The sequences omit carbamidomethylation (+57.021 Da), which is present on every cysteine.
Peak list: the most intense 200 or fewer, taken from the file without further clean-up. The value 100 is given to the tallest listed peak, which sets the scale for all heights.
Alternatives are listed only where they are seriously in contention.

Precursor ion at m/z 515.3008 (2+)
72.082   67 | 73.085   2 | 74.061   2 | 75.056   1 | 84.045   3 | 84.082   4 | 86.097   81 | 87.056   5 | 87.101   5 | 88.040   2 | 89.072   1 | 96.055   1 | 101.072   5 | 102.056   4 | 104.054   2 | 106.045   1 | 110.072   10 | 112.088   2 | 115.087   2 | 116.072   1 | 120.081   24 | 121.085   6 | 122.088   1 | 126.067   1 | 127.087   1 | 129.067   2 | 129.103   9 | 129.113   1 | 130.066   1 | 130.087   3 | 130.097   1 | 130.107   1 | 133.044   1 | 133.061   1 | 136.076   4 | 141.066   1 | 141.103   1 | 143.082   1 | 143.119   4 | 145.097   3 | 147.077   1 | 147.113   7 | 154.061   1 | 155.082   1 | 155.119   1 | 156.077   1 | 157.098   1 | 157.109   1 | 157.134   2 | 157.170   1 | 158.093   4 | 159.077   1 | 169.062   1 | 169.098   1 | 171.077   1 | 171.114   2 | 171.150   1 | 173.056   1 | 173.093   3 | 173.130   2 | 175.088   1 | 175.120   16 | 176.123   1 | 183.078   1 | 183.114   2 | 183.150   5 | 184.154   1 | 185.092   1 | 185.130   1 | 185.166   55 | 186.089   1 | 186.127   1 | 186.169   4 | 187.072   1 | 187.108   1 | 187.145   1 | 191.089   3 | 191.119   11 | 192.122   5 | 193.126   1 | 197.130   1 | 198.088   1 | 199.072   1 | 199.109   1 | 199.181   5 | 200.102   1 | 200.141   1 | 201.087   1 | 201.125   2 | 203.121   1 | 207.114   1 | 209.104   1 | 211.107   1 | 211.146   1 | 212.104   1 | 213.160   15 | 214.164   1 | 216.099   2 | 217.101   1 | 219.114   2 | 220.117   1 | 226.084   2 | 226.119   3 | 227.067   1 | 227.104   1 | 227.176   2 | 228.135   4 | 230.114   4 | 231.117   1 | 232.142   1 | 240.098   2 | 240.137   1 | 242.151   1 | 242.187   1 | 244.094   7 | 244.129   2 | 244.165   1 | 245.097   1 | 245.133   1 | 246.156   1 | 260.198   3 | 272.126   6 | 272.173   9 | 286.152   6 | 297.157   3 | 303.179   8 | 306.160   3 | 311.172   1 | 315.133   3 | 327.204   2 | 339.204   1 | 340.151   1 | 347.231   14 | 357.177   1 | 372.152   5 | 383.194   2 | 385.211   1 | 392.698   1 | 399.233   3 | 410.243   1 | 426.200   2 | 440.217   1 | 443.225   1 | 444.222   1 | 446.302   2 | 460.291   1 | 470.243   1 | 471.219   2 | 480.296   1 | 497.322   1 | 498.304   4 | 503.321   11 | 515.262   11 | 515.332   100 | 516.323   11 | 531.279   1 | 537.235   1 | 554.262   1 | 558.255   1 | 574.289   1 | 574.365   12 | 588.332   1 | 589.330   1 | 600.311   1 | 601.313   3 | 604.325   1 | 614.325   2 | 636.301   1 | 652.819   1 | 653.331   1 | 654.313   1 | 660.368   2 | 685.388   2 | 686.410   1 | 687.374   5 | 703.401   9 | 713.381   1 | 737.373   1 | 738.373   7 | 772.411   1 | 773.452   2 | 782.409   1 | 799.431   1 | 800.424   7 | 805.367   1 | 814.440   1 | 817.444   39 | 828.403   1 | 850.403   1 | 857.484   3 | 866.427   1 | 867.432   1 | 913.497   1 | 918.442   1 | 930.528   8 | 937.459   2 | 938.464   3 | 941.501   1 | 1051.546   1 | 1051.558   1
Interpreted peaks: 147.113 = y1 +K; 260.198 = y2 +L; 347.231 = y3 +S; 446.302 = y4 +V; 503.321 = y5 +G; 703.401 = y7 +EA; 817.444 = y8 +N; 930.528 = y9 +L; 213.160 = b2 +VL; 327.204 = b3 +N; 129.103 = y1-H2O; 130.087 = y1-NH3; 242.187 = y2-H2O; 685.388 = y7-H2O; 799.431 = y8-H2O; 800.424 = y8-NH3; 913.497 = y9-NH3; 185.166 = a2; 101.072 = AG-CO internal; 129.067 = AG internal; 157.098 = GV internal; 169.098 = VS-H2O internal; 173.093 = EA-CO internal; 173.130 = SL-CO internal; 183.078 = EA-H2O internal; 183.114 = SL-H2O internal; 187.108 = VS internal; 200.141 = LN-CO internal; 201.087 = EA internal; 201.125 = SL internal; 216.099 = NE-CO internal; 226.084 = NE-H2O internal; 226.119 = GVS-H2O internal; 228.135 = LN internal; 244.094 = NE internal; 244.129 = GVS internal; 315.133 = NEA internal; 357.177 = LNE internal; 372.152 = NEAG internal; 72.082 = immonium V; 84.045 = immonium E-H2O; 84.082 = immonium K-NH3; 86.097 = immonium L/I; 87.056 = immonium N; 102.056 = immonium E; 73.085 = immonium V M+1; 87.101 = immonium L/I M+1; 186.169 = a2 M+1; 214.164 = b2 M+1; 217.101 = NE-CO internal M+1; 245.097 = NE internal M+1; 245.133 = GVS internal M+1
Best candidate: VLNEAGVSLK
Estimated probability: 0.99
Next best: n/a
Chemical formula: C45H80N12O15
Error: +0.4 ppm
Cleavages seen: 8 of 9
Species: Streptomyces rimosus
Measured neutral mass: 1028.587 Da

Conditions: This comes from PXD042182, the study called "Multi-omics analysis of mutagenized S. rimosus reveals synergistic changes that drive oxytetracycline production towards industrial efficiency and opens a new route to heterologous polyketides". Origin (species): Streptomyces rimosus subsp. rimosus. Enzymatic digestion was performed using trypsin. Run on Q Exactive HF. Note that fragments of known charge are reported as if singly charged.